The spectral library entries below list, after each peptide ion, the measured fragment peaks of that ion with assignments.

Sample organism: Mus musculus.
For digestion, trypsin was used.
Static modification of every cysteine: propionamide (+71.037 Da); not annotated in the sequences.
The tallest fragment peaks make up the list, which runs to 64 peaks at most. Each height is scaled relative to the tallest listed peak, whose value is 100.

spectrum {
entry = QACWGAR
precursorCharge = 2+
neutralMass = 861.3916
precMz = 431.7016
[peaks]
101.071|7 "a1"
102.055|11
104.017|26
106.032|12
110.071|14
120.011|7
120.081|13
129.102|58
130.086|12
136.075|36
140.070|25
143.118|11
147.058|39
147.113|30
152.057|11
154.097|10
155.082|13
156.047|8
157.097|7
159.092|10 "imm. W"
171.149|8
172.108|8 "a2"
174.058|13
175.118|29 "y1"
182.092|16 "b2-18"
183.076|8 "b2-17"
185.092|24
186.124|7
187.024|17
189.021|14
192.068|71
201.124|9
203.019|23
203.102|9
204.023|25
209.037|7
213.087|15
224.041|100
226.036|75
248.160|25
272.125|9
279.083|8
280.087|9
292.019|9
294.046|14
294.181|8
303.177|60 "y3"
308.043|15
309.046|49
341.182|16
357.123|15 "b3-17"
360.990|9
361.245|13
362.027|7
369.179|7
397.045|12
414.073|11
422.697|57 "parent-18^2+"
476.270|46
489.256|43 "y4"
623.308|7
632.359|34
663.303|30 "y5"
734.342|8 "y6"
}
Reliability: confident, 99%

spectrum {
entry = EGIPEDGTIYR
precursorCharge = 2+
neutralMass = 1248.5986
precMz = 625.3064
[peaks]
91.341|7
104.017|13
106.032|14
120.049|9
129.102|17
133.342|7
136.076|12 "imm. Y"
169.060|8 "b2-18"
175.118|14 "y1"
186.123|13
187.071|33 "b2"
192.068|100
194.064|7
199.108|9 "int PE-28"
209.344|7
209.409|7
224.041|52
227.103|13 "int PE"
261.671|7
296.784|8
475.731|63 "y8^2+"
491.116|7
609.330|18 "y5"
629.492|8
724.361|28 "y6"
853.395|16 "y7"
950.453|56 "y8"
}
Reliability: confident, 99%

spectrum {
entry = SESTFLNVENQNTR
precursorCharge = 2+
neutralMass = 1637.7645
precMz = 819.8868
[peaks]
120.080|22 "imm. F"
129.280|8
130.180|7
161.430|8
171.076|15
175.118|23 "y1"
189.087|36 "a2"
192.068|64
199.071|13 "b2-18"
199.180|11
209.179|17
217.081|61 "b2"
221.313|9
224.040|40
225.099|17
249.122|13 "int TF"
262.266|9
269.998|9
284.196|13
304.114|15 "b3"
318.144|21 "int STF-18"
336.157|9 "int STF"
363.584|10
369.140|22
375.199|8 "int FLN"
387.151|35 "b4-18"
390.207|10 "y3"
405.164|11 "b4"
516.202|15
518.255|15
628.883|30
632.305|35 "y5"
744.324|13 "y6-17"
748.641|10
761.355|73 "y6"
860.419|43 "y7"
861.410|19 "b8-17"
957.433|15 "y8-17"
974.458|100 "y8"
1087.532|61 "y9"
1142.560|12
1234.602|26 "y10"
1243.582|13
}
Reliability: confident, 99%

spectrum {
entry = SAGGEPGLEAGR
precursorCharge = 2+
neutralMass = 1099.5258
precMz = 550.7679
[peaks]
84.081|9
85.011|9
86.097|21 "imm. L/I"
87.056|35
102.055|15 "imm. E"
103.021|20
104.017|20
110.072|10
115.050|8
115.086|9
129.102|22
131.081|31 "a2"
135.048|15
136.076|41
147.058|19
147.113|15
159.076|31 "b2"
166.107|9
171.149|61
174.059|12
175.119|15 "y1"
185.092|8
192.068|92
199.144|27
201.123|9
209.021|15
212.102|35
224.041|60
233.128|9
234.131|10
239.115|15
243.098|9
244.093|14 "int GGE"
260.140|16
261.144|22
262.126|26
273.119|14 "b4"
281.125|15
303.179|10 "y3"
310.120|9
314.168|10 "int LEA"
322.034|8
339.128|10
350.192|35 "y7^2+"
357.145|8
358.155|32
374.171|8
375.165|21
376.167|35
384.150|9 "b5-18"
386.148|13
387.151|29
393.194|11
402.159|10 "b5"
432.220|11 "y4"
445.190|21
522.221|48
523.216|11
602.322|13 "y6"
673.294|15
699.375|100 "y7"
885.429|9 "y9"
901.405|38
942.461|13 "y10"
}
Reliability: confident, 99%